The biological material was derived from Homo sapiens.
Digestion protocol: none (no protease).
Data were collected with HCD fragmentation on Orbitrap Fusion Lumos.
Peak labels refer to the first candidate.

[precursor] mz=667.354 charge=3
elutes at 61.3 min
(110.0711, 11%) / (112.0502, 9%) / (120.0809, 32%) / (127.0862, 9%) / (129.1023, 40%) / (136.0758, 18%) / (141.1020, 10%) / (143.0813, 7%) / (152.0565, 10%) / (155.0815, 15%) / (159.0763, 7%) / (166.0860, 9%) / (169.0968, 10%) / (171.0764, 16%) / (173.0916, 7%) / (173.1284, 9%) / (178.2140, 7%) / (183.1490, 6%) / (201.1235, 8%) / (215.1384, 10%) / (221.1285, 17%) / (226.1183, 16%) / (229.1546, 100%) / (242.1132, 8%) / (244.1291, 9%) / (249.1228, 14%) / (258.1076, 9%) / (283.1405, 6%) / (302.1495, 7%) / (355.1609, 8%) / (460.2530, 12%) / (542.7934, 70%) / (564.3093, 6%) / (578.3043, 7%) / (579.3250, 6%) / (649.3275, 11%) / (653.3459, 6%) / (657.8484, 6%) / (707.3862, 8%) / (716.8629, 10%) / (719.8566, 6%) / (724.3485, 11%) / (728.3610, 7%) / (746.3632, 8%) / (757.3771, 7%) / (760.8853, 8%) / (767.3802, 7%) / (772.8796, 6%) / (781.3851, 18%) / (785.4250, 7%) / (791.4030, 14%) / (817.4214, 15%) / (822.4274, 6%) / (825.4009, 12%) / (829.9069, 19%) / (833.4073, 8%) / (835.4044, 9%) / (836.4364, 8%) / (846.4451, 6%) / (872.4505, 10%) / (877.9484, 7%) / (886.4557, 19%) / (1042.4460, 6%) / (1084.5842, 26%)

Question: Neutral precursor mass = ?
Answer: Taking the proton mass 1.00728 off the m/z and then multiplying by 3 gives 1999.040 Da.

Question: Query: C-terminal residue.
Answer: L/I (leucine or isoleucine).

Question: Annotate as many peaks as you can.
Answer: 229.1546 [y2] | 201.1235 [b2] | 579.3250 [b5] | 707.3862 [b6] | 716.8629 [b12^2] | 781.3851 [b13^2] | 829.9069 [b14^2] | 886.4557 [b15^2] | 173.1284 [a2] | 355.1609 [int(PEQ)] | 110.0711 [Imm-H]

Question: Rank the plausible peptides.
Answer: SLQHLQEKNPEQEPIPI (99%)

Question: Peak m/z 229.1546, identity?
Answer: At m/z 229.1546: y2, corresponding to the last 2 residues (PI), charge 1+.

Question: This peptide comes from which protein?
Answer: Rho GTPase-activating protein 1 (ARHGAP1, Q07960), residues 245 to 261.

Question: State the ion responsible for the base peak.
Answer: m/z 229.1546 is y2: the last 2 residues (PI), charge 1+.